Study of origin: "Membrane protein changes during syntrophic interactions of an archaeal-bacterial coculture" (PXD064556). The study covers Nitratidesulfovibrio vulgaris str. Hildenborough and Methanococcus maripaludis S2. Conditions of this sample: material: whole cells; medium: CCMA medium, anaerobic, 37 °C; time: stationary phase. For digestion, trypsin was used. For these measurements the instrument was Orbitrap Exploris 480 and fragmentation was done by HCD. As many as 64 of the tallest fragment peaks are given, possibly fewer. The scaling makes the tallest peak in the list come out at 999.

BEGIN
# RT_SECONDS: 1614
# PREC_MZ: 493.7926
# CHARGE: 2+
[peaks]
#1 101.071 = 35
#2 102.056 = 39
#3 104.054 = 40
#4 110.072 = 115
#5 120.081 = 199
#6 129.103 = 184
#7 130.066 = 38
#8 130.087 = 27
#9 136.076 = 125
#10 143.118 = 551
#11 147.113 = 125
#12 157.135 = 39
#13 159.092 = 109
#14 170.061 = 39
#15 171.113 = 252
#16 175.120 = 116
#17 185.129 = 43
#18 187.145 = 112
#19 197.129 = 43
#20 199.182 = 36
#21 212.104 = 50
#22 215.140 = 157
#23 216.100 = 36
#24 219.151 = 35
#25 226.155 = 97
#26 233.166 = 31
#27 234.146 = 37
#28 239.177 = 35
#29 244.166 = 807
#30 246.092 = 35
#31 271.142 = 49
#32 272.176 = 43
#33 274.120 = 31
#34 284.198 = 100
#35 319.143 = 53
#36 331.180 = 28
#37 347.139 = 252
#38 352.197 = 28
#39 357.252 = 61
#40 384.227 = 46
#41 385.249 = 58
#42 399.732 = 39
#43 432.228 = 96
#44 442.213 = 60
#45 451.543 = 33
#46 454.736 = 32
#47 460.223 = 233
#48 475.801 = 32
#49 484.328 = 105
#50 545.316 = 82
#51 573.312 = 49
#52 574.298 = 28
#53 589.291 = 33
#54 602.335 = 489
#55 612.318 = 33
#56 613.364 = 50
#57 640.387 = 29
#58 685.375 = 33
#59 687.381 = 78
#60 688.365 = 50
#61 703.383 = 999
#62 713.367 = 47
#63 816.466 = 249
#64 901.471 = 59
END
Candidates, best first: {"GLITGGMIPK": 0.99}
Mods: none; Molecular formula: C44H79N11O12S; Share of listed intensity explained: 67%; Cleavages seen: 7 of 9; Species: Methanococcus maripaludis; Observed mass: 985.571 Da; Order taken from the database: G1-L2, G6-M7
Peak assignments: 147.113 y1; 244.166 y2; 357.252 y3; 545.316 y5; 602.335 y6; 703.383 y7; 352.197 y7++; 816.466 y8; 171.113 b2; 284.198 b3; 385.249 b4; 129.103 y1-H2O; 130.087 y1-NH3; 226.155 y2-H2O; 685.375 y7-H2O; 399.732 y8-H2O++; 612.318 b7-H2O; 143.118 a2; 187.145 IT-CO internal; 197.129 IT-H2O internal; 215.140 IT internal; 216.100 TGG internal; 246.092 GGM internal; 347.139 TGGM internal; 104.054 Imm-M